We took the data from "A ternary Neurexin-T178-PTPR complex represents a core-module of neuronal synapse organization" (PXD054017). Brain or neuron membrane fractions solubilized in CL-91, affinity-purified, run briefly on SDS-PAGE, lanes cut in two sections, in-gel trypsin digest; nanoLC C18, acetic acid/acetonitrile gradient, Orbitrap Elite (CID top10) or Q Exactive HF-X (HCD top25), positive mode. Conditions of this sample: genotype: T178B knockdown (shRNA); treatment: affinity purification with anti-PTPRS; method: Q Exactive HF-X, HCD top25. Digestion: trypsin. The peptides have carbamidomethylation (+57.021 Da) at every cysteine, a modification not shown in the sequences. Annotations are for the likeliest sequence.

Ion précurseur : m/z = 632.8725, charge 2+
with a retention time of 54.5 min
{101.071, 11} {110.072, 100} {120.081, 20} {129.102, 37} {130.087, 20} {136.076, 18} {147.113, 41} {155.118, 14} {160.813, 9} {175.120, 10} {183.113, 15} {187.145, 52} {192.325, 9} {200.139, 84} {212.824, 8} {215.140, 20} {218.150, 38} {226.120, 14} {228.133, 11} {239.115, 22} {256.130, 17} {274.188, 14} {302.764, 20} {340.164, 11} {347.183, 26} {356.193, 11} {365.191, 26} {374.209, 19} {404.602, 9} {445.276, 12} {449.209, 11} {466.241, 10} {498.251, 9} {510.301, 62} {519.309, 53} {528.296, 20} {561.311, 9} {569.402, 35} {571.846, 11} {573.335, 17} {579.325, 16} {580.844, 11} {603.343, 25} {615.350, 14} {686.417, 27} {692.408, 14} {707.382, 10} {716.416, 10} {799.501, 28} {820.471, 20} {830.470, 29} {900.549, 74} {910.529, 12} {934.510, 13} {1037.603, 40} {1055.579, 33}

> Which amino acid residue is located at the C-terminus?
It is lysine (K).

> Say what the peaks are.
101.071 is imm. Q; 110.072 is imm. H; 129.102 is y1-18; 130.087 is y1-17; 147.113 is y1; 187.145 is internal TL-28; 200.139 is a2; 215.140 is internal TL; 218.150 is y2; 228.133 is b2; 239.115 is internal HT; 347.183 is b3-18; 356.193 is internal LQN; 365.191 is b3; 445.276 is y4; 449.209 is b4-17; 466.241 is b4; 510.301 is y9-18(2+); 519.309 is y9(2+); 561.311 is b5-18; 573.335 is y5; 579.325 is b5; 686.417 is y6; 692.408 is b6; 799.501 is y7; 820.471 is b7; 900.549 is y8; 934.510 is b8; 1037.603 is y9

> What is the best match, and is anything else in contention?
NIHTLLQNLAK (confident, 99%)

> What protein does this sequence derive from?
BDNF/NT-3 growth factors receptor (Ntrk2, Q63604, Rattus norvegicus), residues 801 to 811.

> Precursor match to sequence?
Taking 632.8722 as the calculated m/z, the error equals +0.4 ppm.

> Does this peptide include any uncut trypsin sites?
Zero.